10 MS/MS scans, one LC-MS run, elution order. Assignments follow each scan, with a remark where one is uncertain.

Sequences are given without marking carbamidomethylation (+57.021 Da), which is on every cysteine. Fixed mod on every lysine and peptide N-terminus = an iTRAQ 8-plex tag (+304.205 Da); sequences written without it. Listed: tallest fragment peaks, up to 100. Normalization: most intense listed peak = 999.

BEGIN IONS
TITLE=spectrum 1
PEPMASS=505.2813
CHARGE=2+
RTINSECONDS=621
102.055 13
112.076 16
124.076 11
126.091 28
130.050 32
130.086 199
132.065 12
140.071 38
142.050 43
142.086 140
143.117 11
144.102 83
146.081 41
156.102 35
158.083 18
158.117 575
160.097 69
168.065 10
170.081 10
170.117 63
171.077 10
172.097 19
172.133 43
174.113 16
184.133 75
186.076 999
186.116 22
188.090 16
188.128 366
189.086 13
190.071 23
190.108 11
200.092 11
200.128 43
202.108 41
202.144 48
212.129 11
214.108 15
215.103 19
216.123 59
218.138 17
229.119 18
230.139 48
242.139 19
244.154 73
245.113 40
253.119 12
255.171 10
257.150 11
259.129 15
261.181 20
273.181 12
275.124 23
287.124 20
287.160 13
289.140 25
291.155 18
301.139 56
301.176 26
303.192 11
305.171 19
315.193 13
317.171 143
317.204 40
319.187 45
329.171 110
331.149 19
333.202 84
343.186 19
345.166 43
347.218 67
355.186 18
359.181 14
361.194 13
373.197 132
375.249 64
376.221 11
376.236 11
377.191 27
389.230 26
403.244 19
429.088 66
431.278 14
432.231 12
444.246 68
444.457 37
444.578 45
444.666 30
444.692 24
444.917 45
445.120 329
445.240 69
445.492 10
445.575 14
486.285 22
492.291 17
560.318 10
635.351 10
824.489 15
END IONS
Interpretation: no peptide assigned

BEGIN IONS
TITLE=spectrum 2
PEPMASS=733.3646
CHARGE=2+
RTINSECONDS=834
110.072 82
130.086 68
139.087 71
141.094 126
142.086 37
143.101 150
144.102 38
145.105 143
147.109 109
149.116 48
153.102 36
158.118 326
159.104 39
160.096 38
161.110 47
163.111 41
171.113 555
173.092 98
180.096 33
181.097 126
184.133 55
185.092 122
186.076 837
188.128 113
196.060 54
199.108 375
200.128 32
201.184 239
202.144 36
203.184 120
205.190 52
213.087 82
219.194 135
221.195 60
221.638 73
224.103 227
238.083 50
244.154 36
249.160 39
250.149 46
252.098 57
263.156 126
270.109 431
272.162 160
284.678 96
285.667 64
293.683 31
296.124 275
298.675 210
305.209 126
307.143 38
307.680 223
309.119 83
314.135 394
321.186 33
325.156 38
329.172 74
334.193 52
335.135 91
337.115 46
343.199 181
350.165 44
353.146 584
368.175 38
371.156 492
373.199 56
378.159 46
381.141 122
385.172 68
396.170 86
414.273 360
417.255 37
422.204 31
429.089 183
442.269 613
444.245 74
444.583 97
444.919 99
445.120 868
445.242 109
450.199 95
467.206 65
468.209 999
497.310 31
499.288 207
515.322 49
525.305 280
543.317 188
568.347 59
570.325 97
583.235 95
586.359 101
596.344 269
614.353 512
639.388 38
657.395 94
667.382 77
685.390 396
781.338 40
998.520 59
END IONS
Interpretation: none found

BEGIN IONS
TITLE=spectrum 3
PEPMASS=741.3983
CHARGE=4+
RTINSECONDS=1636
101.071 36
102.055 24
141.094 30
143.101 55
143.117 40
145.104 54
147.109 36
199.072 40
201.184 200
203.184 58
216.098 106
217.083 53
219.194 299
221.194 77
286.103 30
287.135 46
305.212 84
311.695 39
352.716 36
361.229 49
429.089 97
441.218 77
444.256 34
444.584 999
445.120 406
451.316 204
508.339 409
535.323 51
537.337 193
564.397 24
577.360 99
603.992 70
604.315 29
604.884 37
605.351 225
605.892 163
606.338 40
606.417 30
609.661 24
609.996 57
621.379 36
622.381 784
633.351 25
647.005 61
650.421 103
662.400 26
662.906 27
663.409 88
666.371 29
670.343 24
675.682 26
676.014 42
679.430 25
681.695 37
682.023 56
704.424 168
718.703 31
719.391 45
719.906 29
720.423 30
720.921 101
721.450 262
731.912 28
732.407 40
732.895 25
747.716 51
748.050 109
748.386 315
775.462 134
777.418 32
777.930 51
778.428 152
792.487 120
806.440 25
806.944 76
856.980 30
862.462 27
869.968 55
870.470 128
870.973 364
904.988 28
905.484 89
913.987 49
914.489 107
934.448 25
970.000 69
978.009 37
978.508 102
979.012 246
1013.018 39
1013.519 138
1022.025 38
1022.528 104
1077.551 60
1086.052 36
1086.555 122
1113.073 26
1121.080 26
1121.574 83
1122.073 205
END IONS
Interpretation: unassigned

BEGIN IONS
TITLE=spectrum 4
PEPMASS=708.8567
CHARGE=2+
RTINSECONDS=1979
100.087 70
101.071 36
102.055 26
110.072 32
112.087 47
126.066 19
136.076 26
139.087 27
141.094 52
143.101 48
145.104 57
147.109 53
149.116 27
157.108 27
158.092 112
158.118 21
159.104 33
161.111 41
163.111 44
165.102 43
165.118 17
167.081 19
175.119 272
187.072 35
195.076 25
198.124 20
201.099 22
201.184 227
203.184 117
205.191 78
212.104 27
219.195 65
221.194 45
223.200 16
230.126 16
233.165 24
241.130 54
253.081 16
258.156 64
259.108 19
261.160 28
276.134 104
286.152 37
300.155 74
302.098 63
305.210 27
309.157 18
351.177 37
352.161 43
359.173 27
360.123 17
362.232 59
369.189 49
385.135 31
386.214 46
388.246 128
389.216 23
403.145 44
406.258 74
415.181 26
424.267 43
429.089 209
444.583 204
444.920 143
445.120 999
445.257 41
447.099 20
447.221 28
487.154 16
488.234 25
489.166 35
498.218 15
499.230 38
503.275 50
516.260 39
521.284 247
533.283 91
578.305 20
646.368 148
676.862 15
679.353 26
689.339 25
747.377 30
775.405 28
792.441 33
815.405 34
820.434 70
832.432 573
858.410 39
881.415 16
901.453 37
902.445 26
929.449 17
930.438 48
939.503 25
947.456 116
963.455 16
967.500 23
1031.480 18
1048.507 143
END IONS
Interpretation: none found

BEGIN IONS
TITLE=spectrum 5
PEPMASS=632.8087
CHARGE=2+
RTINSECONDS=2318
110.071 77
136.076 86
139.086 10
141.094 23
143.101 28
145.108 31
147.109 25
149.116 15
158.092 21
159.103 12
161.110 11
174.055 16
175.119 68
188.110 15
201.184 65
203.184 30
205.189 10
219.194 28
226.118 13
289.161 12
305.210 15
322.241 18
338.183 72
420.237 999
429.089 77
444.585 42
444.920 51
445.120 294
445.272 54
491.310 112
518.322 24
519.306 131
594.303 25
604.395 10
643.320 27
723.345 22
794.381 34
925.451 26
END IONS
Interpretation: none found

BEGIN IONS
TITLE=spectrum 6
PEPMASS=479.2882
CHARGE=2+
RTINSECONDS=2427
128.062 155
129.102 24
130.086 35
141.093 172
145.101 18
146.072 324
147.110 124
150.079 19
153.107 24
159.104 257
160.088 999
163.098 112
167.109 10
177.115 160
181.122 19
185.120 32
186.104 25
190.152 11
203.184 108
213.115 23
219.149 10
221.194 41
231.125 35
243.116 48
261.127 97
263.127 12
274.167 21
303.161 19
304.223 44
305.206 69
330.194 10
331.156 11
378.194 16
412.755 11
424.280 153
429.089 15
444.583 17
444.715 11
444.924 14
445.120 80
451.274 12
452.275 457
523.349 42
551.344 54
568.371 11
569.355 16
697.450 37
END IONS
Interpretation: unidentified

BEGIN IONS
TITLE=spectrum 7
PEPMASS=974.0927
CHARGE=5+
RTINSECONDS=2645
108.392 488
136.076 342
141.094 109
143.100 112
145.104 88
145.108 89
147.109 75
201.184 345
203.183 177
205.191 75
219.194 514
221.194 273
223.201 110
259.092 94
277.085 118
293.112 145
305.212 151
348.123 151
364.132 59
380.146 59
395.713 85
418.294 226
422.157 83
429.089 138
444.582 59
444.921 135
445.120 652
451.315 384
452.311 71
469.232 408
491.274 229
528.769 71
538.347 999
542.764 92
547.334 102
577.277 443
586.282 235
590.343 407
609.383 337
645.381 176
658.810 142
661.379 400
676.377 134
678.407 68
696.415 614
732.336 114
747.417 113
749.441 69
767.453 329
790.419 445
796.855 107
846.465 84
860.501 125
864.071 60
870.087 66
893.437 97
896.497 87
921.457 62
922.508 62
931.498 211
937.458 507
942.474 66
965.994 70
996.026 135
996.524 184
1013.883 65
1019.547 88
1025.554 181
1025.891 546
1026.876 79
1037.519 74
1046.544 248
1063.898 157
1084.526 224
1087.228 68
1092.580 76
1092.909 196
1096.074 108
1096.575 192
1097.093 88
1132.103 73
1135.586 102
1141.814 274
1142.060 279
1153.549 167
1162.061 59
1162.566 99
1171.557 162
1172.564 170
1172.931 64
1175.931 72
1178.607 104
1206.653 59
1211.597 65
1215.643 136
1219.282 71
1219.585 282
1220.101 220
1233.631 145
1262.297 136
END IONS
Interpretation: not identified

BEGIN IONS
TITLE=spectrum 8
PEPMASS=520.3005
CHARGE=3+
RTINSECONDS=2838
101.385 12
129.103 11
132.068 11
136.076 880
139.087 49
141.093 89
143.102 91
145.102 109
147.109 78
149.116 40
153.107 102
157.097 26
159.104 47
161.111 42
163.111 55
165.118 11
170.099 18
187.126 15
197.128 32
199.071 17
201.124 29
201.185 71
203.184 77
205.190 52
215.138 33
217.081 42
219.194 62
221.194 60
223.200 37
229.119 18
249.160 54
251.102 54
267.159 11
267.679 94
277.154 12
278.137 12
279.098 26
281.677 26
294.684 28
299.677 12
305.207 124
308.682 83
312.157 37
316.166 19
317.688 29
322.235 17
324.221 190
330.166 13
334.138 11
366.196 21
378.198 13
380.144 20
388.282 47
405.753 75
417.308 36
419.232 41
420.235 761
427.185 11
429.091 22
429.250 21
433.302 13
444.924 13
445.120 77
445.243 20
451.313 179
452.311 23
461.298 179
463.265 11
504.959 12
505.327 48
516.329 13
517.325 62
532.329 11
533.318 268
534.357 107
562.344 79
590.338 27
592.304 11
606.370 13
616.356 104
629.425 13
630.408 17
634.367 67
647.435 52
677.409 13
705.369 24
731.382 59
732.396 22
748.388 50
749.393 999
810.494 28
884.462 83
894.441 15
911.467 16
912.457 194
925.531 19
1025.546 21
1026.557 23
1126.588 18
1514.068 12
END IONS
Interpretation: no confident match

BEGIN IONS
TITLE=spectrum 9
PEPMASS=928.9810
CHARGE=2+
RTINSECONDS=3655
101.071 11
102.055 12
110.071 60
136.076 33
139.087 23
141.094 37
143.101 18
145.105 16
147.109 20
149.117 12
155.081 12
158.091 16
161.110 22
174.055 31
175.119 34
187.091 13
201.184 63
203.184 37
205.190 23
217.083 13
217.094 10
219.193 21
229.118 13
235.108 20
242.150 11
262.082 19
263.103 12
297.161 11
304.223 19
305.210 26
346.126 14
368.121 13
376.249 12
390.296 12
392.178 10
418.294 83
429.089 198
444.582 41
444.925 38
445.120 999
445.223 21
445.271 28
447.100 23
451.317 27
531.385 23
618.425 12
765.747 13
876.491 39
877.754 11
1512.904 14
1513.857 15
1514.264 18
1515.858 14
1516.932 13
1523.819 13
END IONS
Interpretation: not identified

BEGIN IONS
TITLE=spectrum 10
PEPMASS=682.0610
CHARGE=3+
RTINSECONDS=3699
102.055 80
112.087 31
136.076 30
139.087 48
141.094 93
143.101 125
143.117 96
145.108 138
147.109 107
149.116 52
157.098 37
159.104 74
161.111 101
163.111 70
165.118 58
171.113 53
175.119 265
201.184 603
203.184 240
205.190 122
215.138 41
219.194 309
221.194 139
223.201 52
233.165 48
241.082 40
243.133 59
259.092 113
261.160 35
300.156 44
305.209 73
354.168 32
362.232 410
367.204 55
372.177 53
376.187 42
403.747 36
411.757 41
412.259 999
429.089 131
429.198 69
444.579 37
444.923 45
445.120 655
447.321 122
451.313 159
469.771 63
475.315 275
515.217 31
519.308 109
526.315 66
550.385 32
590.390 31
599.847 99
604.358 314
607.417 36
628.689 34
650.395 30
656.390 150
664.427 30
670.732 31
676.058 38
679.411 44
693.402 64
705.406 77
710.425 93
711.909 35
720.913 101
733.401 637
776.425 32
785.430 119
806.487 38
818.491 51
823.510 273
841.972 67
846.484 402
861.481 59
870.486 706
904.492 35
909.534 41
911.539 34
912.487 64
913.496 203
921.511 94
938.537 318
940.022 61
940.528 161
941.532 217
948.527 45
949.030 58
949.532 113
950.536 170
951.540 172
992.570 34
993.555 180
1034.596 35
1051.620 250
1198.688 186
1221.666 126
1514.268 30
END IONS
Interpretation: TRQVGFIDSEKR [toss-up, 60%]; alternatively something else [toss-up, 40%]
Identified fragments:
102.06	imm. E
112.09	imm. R-NH3
175.12	y1
376.19	internal FID
403.75	y4-NH3^2
412.26	y4^2
469.77	y5^2
526.32	y6^2
590.39	y2-NH3
599.85	y7^2
607.42	y2
676.06	prec-H2O^3
733.40	y10-NH3^2
806.49	y4-NH3
823.51	y4
846.48	b5
921.51	y5-NH3
938.54	y5
993.56	b6
1034.60	y6-NH3
1051.62	y6
1198.69	y7
1221.67	b8

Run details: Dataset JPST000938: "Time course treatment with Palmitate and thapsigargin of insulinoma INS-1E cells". Source species: Rattus rattus. Proteins digested, iTRAQ 8-plex labelled, pooled, fractionated by liquid chromatography (fractions each run separately), analysed by LC-MS/MS on LTQ Orbitrap Velos. The sample: material: INS-1E insulinoma cells; strain: INS-1E. For digestion, trypsin was used. Setup: LTQ Orbitrap Velos, HCD.